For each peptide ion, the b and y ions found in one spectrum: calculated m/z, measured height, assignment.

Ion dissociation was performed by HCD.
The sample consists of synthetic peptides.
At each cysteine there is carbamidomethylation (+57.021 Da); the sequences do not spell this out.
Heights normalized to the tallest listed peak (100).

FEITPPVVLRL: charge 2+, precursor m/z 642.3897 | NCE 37
277.118 66 b2
288.203 2 y2
348.742 16 y6++
390.202 5 b3
397.268 31 y7++
401.287 3 y3
491.250 3 b4
500.355 7 y4
599.424 6 y5
696.477 38 y6
793.529 100 y7
894.577 39 y8
1007.661 24 y9
1136.704 3 y10

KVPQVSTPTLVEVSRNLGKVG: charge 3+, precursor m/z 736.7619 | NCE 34
175.108 41 y2
228.171 30 b2
294.179 19 y6++
303.203 19 y3
325.223 7 b3
360.224 22 y4
453.282 7 b4
526.311 7 b10++
552.350 7 b5
579.336 7 y11++
635.878 7 y12++
639.382 11 b6
640.366 7 b12++
686.401 7 y13++
734.928 89 y14++
740.430 22 b7
743.452 11 y7
785.452 19 y15++
811.467 19 b15++
828.968 70 y16++
830.484 59 y8
878.502 74 y17++
929.553 52 y9
938.531 33 b9
942.531 11 y18++
953.541 26 b18++
991.057 63 y19++
1017.589 11 b19++
1040.592 7 y20++
1051.615 33 b10
1058.595 100 y10
1157.664 70 y11
1270.748 15 y12
1371.795 15 y13
1468.848 78 y14
1569.896 11 y15
1656.928 15 y16
1755.996 7 y17

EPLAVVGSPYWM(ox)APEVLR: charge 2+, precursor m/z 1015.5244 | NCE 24
175.119 6 y1
288.203 5 y2
411.224 21 b4
510.292 44 b5
609.361 36 b6
613.367 24 y5
639.321 6 y10++
666.382 16 b7
684.404 13 y6
711.348 3 y12++
753.414 24 b8
760.882 11 y13++
810.416 7 y14++
831.439 10 y7
845.935 5 y15++
1017.519 9 y8
1199.609 4 b11
1277.635 95 y10
1364.667 26 y11
1421.688 100 y12
1520.757 69 y13
1619.825 15 y14
1690.862 8 y15

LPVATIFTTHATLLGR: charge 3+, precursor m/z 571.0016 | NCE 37
175.119 34 y1
211.144 57 b2
232.140 16 y2
310.213 11 b3
345.224 14 y3
381.250 7 b4
384.230 35 y7++
434.754 17 y8++
458.309 14 y4
482.297 5 b5
485.277 21 y9++
558.812 55 y10++
559.356 56 y5
615.354 22 y11++
630.393 100 y6
665.878 19 y12++
701.396 35 y13++
750.930 11 y14++
767.452 79 y7
868.500 61 y8
969.548 75 y9
1116.616 80 y10
1229.700 15 y11
1330.748 7 y12
1401.785 6 y13

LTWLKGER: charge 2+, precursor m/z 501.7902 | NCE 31
175.119 18 y1
215.139 21 b2
301.685 4 y5++
304.162 2 y2
361.183 51 y3
394.724 84 y6++
401.218 12 b3
445.248 82 y7++
489.278 95 y4
514.302 3 b4
602.362 100 y5
788.441 97 y6
889.489 25 y7

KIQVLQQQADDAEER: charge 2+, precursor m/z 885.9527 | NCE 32
175.119 35 y1
242.186 12 b2
304.162 49 y2
370.245 30 b3
433.204 10 y3
469.313 31 b4
504.241 78 y4
582.397 33 b5
619.268 58 y5
651.800 2 y11++
701.334 2 y12++
710.456 16 b6
734.295 25 y6
765.363 8 y13++
805.332 44 y7
821.905 2 y14++
838.515 10 b7
933.391 45 y8
966.573 7 b8
1037.610 5 b9
1061.449 64 y9
1152.637 9 b10
1189.508 81 y10
1267.664 10 b11
1302.592 100 y11
1401.661 49 y12
1467.744 4 b13
1529.719 23 y13
1596.786 3 b14
1642.803 9 y14

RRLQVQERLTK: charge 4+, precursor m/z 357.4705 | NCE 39
147.113 30 y1
157.108 39 b2++
213.650 15 b3++
248.160 25 y2
259.176 2 y4++
277.680 62 b4++
327.214 27 b5++
356.212 100 b8+++
361.245 4 y3
372.224 3 y9+++
387.727 1 y6++
391.243 58 b6++
393.907 5 b9+++
426.294 51 b3
427.590 6 b10+++
437.261 3 y7++
455.764 81 b7++
533.815 2 b8++
554.352 4 b4
590.357 2 b9++
640.881 1 b10++
653.421 4 b5
774.447 7 y6
781.479 2 b6
873.515 2 y7
910.522 5 b7

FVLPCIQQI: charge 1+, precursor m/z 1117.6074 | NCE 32
132.102 3 y1
247.144 22 b2
260.160 11 y2
360.228 12 b3
501.303 7 y4
617.312 15 b5
730.396 5 b6
758.387 100 y6
871.471 18 y7
986.513 6 b8